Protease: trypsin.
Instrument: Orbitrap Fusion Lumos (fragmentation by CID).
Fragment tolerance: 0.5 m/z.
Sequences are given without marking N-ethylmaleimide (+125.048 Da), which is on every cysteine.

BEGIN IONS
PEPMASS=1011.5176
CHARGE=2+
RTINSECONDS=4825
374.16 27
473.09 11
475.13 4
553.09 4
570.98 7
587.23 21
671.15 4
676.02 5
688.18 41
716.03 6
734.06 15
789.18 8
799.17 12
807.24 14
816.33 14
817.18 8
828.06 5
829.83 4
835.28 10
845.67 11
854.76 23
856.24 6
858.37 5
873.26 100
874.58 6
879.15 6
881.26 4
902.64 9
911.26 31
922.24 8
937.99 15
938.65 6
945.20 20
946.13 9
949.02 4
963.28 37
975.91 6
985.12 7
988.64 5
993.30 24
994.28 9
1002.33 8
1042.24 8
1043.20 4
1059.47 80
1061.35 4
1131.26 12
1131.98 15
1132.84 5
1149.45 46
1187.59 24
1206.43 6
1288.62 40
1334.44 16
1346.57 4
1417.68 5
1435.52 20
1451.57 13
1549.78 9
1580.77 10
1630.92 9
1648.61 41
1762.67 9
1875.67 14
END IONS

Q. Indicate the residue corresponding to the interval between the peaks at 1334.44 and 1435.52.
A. Gap of 101.08 observed, consistent with residue mass 101.05 for threonine (T).

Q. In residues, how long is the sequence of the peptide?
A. Length: 17 residues.

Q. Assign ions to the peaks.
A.
| m/z | ion |
|---|---|
| 374.16 | y3 |
| 473.09 | y4 |
| 587.23 | y5 |
| 688.18 | y6 |
| 816.33 | y7 |
| 873.26 | y8 |
| 1059.47 | y9 |
| 1187.59 | y10 |
| 1288.62 | y11 |
| 1451.57 | y12 |
| 1580.77 | y13 |
| 854.76 | y14(2+) |
| 911.26 | y15(2+) |
| 570.98 | b5 |
| 734.06 | b6 |
| 835.28 | b7 |
| 963.28 | b8 |
| 1149.45 | b9 |
| 1206.43 | b10 |
| 1334.44 | b11 |
| 1435.52 | b12 |
| 1549.78 | b13 |
| 1648.61 | b14 |
| 1762.67 | b15 |
| 1875.67 | b16 |
| 671.15 | y6-17 |
| 799.17 | y7-17 |
| 856.24 | y8-17 |
| 1042.24 | y9-17 |
| 553.09 | b5-18 |
| 716.03 | b6-18 |
| 945.20 | b8-18 |
| 1131.26 | b9-18 |
| 1417.68 | b12-18 |
| 807.24 | a7 |
| 1002.33 | p-18(2+) |
| 946.13 | b8-18 M+1 |
| 1043.20 | y9-17 M+1 |

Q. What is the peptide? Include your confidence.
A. TVLQEYTQWGQTNVNLK
Confidence in the match: 99%
Other contenders: nothing close

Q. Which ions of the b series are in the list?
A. b5, b6, b7, b8, b9, b10, b11, b12, b13, b14, b15 and b16.

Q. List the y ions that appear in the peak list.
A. y3, y4, y5, y6, y7, y8, y9, y10, y11, y12, y13, y14 and y15.

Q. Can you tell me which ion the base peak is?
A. That peak, m/z 873.26, is y8: the last 8 residues (GQTNVNLK), charge 1+.